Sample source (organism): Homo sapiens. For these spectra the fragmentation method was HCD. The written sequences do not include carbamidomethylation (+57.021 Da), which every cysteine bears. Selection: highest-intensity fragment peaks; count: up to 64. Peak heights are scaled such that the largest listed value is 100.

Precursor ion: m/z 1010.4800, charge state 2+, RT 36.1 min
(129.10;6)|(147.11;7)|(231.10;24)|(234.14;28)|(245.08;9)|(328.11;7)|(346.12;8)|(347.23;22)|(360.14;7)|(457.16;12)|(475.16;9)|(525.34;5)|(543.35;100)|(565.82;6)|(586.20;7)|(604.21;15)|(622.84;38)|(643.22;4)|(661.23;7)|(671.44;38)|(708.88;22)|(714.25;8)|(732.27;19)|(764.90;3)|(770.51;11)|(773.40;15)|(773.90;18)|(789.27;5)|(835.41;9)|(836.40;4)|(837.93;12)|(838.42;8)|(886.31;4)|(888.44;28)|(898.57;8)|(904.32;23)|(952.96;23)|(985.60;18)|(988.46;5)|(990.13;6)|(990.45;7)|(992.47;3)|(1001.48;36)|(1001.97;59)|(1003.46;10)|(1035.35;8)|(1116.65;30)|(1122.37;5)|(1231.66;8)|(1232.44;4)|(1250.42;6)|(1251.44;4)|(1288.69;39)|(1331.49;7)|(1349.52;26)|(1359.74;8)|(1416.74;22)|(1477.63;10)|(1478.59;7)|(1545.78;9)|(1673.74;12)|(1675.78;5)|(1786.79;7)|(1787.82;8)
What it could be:
1) DETEEGAGDMSQVKPVLSK (prob. 99%)
Modifications: none; Elemental formula: C83H138N22O34S; Calculated monoisotopic mass: 2018.9467 Da; Error: -0.6 ppm; Intensity explained: 86%; Source protein: C-Jun-amino-terminal kinase-interacting protein 3 (MAPK8IP3, Q9UPT6); Order not shown by the fragments: P15-V16
Labelled peaks: 129.10 is y1-H2O, 147.11 is y1, 231.10 is int ET, 234.14 is y2, 245.08 is b2, 328.11 is b3-H2O, 346.12 is b3, 347.23 is y3, 360.14 is int ETE, 457.16 is b4-H2O, 475.16 is b4, 525.34 is y5-H2O, 543.35 is y5, 586.20 is b5-H2O, 604.21 is b5, 643.22 is b6-H2O, 661.23 is b6, 671.44 is y6, 708.88 is y14 2+, 714.25 is b7-H2O, 732.27 is b7, 764.90 is y15-NH3 2+, 770.51 is y7, 773.40 is y15 2+, 773.90 is y15 2+ isotope, 789.27 is b8, 837.93 is y16 2+, 886.31 is b9-H2O, 888.44 is y17 2+, 898.57 is y8, 904.32 is b9, 952.96 is y18 2+, 985.60 is y9, 1001.48 is prec-H2O 2+, 1001.97 is prec-NH3 2+, 1035.35 is b10, 1116.65 is y10, 1231.66 is y11, 1232.44 is b12-H2O, 1288.69 is y12, 1331.49 is b13-H2O, 1349.52 is b13, 1359.74 is y13, 1416.74 is y14, 1477.63 is b14, 1545.78 is y15, 1673.74 is b16, 1786.79 is b17